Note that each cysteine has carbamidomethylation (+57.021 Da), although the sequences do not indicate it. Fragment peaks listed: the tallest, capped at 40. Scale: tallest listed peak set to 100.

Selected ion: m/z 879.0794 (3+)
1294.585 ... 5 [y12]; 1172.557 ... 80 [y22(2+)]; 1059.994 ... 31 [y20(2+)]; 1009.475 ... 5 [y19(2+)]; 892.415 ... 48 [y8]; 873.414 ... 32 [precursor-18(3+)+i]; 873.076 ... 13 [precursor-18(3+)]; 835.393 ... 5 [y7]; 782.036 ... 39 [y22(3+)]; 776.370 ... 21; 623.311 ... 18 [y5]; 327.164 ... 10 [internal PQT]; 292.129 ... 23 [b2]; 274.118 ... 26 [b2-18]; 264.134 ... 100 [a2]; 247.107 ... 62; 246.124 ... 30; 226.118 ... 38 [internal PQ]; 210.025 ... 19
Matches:
* QYPQTTTVVEGHTDSVGPDAYNQK, probability 90%
Mods: none; Precursor mass error: -1.3 ppm; Matched intensity: 78%; Bonds covered: 7 of 23; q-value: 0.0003; From protein: Outer membrane porin F (oprF, Q88L46); Residues: 262-285; Observed mass: 2634.216 Da; Residues whose order the peaks leave open: Q1-Y2, P3-Q4, T6-H12, T13-V16, P18-D19, A20-K24

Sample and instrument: Organism: Pseudomonas putida KT2440. Sample details: strain: PaW85 (KT2440 isogenic); material: whole cells; genotype: wild type; medium: M9 glucose + casamino acids; time: mid-log phase. Peptides were produced with trypsin as the protease. Instrument for these spectra: LTQ Orbitrap XL.